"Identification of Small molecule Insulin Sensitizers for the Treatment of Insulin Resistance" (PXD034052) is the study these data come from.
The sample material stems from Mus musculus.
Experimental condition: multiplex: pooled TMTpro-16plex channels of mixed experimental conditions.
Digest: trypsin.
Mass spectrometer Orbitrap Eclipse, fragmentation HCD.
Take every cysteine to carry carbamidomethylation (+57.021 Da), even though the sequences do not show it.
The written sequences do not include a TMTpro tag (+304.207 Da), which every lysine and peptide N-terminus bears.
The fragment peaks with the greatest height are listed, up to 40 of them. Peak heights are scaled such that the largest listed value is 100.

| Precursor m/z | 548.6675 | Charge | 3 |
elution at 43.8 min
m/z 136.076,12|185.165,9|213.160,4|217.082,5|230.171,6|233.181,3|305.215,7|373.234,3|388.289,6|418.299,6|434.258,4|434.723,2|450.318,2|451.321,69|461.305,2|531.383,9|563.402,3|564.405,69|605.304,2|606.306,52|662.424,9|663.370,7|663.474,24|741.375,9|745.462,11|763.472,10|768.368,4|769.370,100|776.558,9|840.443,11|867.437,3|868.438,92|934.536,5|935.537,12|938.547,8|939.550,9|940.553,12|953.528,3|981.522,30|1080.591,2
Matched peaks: {"y1 +K": 451.321, "y2 +L": 564.405, "y3 +V": 663.474, "y4 +L": 776.558, "b1 +E": 434.258, "b3 +GD": 606.306, "b4 +Y": 769.370, "b5 +V": 868.438, "b6 +L": 981.522, "b7 +V": 1080.591, "a4": 741.375, "a5": 840.443, "a6": 953.528, "int. VL-CO": 185.165, "int. VL": 213.160, "imm(Y)": 136.076, "whole tag": 305.215}
Best candidate: EGDYVLVLK
Probability correct: 99%
Modifications: only the fixed ones
Elemental formula: C64[13C]14H128N12[15N]4O21
Calculated monoisotopic mass: 1642.9791 Da
Precursor error: +1.0 ppm
Backbone bonds with an ion: 7 of 8
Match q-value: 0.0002
Protein: Malectin (Mlec, Q6ZQI3)
Location: 117-125
Protein's organism: Mus musculus
Neutral mass: 1642.981 Da
Residues whose order the peaks leave open: G2-D3